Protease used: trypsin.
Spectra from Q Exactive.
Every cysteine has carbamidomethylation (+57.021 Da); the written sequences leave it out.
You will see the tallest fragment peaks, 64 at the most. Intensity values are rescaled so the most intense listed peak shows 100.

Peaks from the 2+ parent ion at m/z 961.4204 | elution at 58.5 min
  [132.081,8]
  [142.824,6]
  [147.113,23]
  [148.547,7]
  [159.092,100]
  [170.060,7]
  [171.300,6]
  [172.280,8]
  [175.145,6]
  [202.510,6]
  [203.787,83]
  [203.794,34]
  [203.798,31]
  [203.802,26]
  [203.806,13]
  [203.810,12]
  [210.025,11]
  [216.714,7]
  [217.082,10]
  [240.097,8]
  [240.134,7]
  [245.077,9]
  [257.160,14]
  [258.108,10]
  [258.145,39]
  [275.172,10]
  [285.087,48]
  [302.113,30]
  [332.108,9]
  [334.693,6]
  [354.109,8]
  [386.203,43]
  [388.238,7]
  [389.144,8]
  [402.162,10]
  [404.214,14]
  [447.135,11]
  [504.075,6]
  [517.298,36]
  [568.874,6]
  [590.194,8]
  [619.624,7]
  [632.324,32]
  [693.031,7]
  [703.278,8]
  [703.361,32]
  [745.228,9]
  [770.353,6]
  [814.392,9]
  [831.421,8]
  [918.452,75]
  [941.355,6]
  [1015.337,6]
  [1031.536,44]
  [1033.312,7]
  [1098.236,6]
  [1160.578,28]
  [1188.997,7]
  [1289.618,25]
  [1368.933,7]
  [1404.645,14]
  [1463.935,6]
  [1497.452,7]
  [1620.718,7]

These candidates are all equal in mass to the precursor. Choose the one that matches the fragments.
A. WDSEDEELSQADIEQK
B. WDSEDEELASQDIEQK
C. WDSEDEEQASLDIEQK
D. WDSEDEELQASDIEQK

The answer is A.

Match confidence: very high
Peak annotations:
y1	147.113
y2	275.172
y3	404.214
y4	517.298
y5	632.324
y6	703.361
y7	831.421
y8	918.452
y9	1031.536
y10	1160.578
y11	1289.618
y12	1404.645
y14	1620.718
b2	302.113
b3	389.144
y2-H2O	257.160
y2-NH3	258.145
y3-H2O	386.203
y7-NH3	814.392
internal SE	217.082
internal EQ-H2O	240.097
internal ED	245.077
internal EQ	258.108
internal DSE	332.108
internal SQAD	402.162
internal DSED	447.135
Imm-W	159.092